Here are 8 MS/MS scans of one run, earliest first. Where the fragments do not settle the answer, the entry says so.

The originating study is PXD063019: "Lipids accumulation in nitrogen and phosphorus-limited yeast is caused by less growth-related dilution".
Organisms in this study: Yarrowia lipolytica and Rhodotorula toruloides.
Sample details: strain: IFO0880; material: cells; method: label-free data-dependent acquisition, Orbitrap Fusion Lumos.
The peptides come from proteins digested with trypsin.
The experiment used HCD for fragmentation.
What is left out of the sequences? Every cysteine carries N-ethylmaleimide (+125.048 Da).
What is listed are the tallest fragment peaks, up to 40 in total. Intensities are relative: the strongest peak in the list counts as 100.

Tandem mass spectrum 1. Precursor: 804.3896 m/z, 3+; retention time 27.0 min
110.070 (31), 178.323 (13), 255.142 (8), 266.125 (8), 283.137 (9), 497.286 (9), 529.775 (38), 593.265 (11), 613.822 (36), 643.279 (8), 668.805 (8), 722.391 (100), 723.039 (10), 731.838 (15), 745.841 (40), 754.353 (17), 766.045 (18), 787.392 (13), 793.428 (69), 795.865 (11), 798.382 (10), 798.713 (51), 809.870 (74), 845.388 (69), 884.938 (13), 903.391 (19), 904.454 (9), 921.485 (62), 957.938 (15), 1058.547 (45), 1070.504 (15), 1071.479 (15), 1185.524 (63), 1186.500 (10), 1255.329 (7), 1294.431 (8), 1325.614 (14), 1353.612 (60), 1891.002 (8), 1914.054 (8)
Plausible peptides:
1) DENQRPYPANPAHQAPQPQPR (almost certain)
Matched intensity: 89%
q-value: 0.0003
Source protein: BY PROTMAP: gi|472584790|gb|EMS22365.1| DNA repair and recombination protein RAD52 [Rhodosporidium toruloides NP11] gi|647401075|emb|CDR47044.1| RHTO0S13e05072g1_1 [Rhodosporidium toruloides] (FGENESH: predicted gene_18.97, A0A0K3CSS5)
Residues: 398-418
Ion assignments: {"y4": 497.286, "y6": 722.391, "y7": 793.428, "y8": 921.485, "y9": 1058.547, "y9++": 529.775, "y11++": 613.822, "y16++": 884.938, "y20+++": 766.045, "b5": 643.279, "b7": 903.391, "b9": 1071.479, "b10": 1185.524, "b10++": 593.265, "b12": 1353.612, "b13++": 745.841, "b14++": 809.870, "b15++": 845.388, "b17++": 957.938, "b19++": 1070.504, "y2-NH3": 255.142, "y8-NH3": 904.454, "b12-NH3++": 668.805, "a12": 1325.614, "precursor-H2O+++": 798.382, "precursor-NH3+++": 798.713, "internal-HQ": 266.125, "internal-PAN": 283.137, "immonium H": 110.070}

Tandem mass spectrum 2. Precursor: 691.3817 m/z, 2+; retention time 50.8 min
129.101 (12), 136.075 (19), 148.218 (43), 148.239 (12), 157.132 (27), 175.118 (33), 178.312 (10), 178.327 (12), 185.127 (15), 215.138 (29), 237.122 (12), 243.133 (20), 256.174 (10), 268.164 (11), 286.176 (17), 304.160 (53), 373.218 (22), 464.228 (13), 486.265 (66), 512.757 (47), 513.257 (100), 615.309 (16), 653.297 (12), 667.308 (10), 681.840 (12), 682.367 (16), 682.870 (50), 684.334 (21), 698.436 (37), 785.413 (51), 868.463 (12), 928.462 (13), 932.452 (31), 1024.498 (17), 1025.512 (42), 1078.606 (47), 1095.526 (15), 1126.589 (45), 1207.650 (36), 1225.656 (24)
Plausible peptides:
1) RVPFVVPGPEER (highly likely)
Matched intensity: 35%
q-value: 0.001
Ion assignments: {"y1": 175.118, "y2": 304.160, "y6": 684.334, "y10": 1126.589, "y11": 1225.656, "b2": 256.174, "b6": 698.436, "b10": 1078.606, "b11": 1207.650, "y6-NH3": 667.308, "precursor-H2O++": 682.367, "precursor-NH3++": 682.870}

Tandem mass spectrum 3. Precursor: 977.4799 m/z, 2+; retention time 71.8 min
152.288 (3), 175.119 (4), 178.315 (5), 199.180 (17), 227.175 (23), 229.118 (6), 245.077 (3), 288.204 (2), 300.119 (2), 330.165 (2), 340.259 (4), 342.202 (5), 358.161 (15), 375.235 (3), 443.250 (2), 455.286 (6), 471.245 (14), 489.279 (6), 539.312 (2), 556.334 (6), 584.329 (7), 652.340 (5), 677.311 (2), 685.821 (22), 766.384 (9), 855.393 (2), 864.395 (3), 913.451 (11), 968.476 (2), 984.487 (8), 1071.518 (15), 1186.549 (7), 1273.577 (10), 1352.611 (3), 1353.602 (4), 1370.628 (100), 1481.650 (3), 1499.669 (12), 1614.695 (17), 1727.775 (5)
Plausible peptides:
1) LLLDEPSDSAFNYNSIR (almost certain)
Matched intensity: 96%
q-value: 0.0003
Ion assignments: {"y1": 175.119, "y2": 288.204, "y3": 375.235, "y4": 489.279, "y5": 652.340, "y6": 766.384, "y7": 913.451, "y8": 984.487, "y9": 1071.518, "y10": 1186.549, "y11": 1273.577, "y12": 1370.628, "y12++": 685.821, "y13": 1499.669, "y14": 1614.695, "y15": 1727.775, "y15++": 864.395, "b2": 227.175, "b3": 340.259, "b4": 455.286, "b5": 584.329, "y12-H2O": 1352.611, "y12-NH3": 1353.602, "y12-NH3++": 677.311, "y13-H2O": 1481.650, "y15-H2O++": 855.393, "a2": 199.180, "a5": 556.334, "precursor-H2O++": 968.476, "internal-LD": 229.118, "internal-DE": 245.077, "internal-PSD": 300.119, "internal-LLD": 342.202, "internal-LDE": 358.161, "internal-LLDE": 471.245}

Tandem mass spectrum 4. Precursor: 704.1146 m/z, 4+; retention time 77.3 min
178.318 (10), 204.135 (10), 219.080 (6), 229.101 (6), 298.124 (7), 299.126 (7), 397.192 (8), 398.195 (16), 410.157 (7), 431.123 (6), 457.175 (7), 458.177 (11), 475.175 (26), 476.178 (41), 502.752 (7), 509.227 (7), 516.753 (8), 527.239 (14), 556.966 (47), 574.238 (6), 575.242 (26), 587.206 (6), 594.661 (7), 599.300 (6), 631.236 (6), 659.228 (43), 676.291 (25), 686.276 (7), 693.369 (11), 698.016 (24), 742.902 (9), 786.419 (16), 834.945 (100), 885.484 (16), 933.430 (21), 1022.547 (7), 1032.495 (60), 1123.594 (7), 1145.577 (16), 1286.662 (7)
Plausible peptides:
1) TGFGHVNYGVIPSVVYTHPEVAWVGK (highly likely)
Matched intensity: 51%
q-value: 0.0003
Ion assignments: {"y2": 204.135, "y8": 885.484, "y9": 1022.547, "y10": 1123.594, "y11": 1286.662, "y12++": 693.369, "y13++": 742.902, "y14++": 786.419, "y15++": 834.945, "y15+++": 556.966, "y16+++": 594.661, "b6": 599.300, "b9": 933.430, "b10": 1032.495, "b10++": 516.753, "b11": 1145.577}

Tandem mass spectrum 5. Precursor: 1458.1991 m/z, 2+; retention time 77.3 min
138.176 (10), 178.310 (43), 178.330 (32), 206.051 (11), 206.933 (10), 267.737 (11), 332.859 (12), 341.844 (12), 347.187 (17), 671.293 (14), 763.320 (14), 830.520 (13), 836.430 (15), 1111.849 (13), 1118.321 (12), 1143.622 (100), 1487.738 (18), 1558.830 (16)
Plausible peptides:
1) M(+15.99)QLSATDYGNFLANETPPISTSTIAEK (about even)
Ion assignments: {"y3": 347.187, "y8": 836.430, "y11": 1143.622, "y14": 1487.738, "b7": 763.320}

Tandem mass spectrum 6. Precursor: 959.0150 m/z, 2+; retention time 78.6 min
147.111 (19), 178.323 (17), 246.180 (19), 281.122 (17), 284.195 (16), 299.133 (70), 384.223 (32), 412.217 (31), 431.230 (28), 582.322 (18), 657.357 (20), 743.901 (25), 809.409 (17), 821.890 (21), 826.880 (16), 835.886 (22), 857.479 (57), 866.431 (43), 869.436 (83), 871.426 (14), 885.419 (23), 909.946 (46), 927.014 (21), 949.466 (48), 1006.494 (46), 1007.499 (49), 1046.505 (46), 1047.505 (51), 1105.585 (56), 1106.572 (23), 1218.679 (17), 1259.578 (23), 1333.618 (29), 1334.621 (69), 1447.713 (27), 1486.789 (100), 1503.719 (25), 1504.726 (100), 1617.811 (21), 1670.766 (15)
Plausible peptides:
1) IGIM(+15.99)PGNIFTPGSVGVVSR (highly likely)
Matched intensity: 23%
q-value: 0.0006
Ion assignments: {"y9": 857.479, "y11": 1105.585, "y12": 1218.679, "y15": 1486.789, "y15++": 743.901, "b3": 284.195, "b4": 431.230, "precursor-CH4SO++": 927.014}

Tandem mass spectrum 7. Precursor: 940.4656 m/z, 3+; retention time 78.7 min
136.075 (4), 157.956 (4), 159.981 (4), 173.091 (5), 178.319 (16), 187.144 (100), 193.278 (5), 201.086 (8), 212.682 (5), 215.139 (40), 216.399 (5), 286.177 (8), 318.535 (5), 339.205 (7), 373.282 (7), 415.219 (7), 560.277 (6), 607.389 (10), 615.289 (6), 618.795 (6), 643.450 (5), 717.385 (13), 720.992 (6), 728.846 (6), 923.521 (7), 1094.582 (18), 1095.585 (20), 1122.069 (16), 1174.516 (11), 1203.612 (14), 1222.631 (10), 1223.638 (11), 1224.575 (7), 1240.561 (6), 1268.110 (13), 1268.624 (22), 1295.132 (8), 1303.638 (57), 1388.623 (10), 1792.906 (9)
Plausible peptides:
1) TIAEYNAQHPDFPLQGDSVEAYILK (highly likely)
Matched intensity: 49%
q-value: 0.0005
Source protein: Dynein heavy chain, cytoplasmic (FGENESH: predicted gene_1.107, A0A0K3CAS4)
Residues: 2492-2516
Ion assignments: {"y3": 373.282, "y3++": 187.144, "y10": 1094.582, "y11": 1222.631, "b2": 215.139, "b3": 286.177, "b4": 415.219, "b11": 1240.561, "b5-H2O": 560.277, "internal-AE-CO": 173.091, "internal-AE": 201.086, "internal-PLQ": 339.205, "immonium Y": 136.075, "y10 13C": 1095.585, "y11 13C": 1223.638}

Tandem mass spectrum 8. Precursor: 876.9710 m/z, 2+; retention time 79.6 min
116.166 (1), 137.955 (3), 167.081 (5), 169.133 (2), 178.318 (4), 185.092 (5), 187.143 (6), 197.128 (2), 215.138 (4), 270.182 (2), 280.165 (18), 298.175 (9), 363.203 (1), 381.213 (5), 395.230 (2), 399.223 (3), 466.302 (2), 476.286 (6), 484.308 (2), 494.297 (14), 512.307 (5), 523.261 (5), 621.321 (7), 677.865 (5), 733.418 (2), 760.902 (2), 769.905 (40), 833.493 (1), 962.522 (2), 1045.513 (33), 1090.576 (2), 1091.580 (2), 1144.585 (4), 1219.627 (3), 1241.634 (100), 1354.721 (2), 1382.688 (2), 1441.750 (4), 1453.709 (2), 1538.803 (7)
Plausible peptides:
1) TLPSLPVPTLEETAER (highly likely)
Matched intensity: 88%
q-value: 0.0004
Ion assignments: {"y9": 1045.513, "y9++": 523.261, "y10": 1144.585, "y11": 1241.634, "y11++": 621.321, "y12": 1354.721, "y12++": 677.865, "y13": 1441.750, "y14": 1538.803, "y14++": 769.905, "b2": 215.138, "b4": 399.223, "b5": 512.307, "y14-H2O++": 760.902, "b2-H2O": 197.128, "b4-H2O": 381.213, "b5-H2O": 494.297, "a2": 187.143, "internal-PS-H2O": 167.081, "internal-PS": 185.092, "internal-LPS-H2O": 280.165, "internal-LPS": 298.175, "internal-PSLP": 395.230}